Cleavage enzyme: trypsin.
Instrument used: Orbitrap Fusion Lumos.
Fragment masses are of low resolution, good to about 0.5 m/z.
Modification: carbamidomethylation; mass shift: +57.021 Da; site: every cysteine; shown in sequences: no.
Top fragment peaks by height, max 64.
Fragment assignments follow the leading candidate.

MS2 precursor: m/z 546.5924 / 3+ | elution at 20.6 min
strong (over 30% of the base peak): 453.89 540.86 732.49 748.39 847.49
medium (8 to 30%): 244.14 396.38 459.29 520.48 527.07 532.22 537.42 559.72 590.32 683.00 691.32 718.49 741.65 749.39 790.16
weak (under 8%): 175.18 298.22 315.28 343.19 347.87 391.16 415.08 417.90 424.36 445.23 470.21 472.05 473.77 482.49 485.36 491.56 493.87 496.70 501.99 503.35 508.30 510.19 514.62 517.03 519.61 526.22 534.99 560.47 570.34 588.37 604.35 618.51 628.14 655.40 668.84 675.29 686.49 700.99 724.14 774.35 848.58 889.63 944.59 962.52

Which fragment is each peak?
175.18 y1; 396.38 b6²⁺; 424.36 y8²⁺; 453.89 b7²⁺; 459.29 y4; 503.35 b4-NH3; 520.48 b4; 540.86 precursor-H2O³⁺; 559.72 y10²⁺; 570.34 y5-H2O; 588.37 y5; 590.32 b10²⁺; 683.00 b12²⁺; 732.49 y7 or b13²⁺; 741.65 y13²⁺; 847.49 y8; 848.58 y8+i; 962.52 y9

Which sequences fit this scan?
RTFDRDDGSEGQVR
P(correct): 0.99

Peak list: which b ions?
b4, b6, b7, b10 and b12.

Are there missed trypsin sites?
Uncut after R1 and R5; total 2.

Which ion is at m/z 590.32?
The ion b10²⁺ accounts for m/z 590.32: the first 10 residues (RTFDRDDGSE), charge 2+.

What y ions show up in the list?
y1, y4, y5, y8, y9, y10 and y13.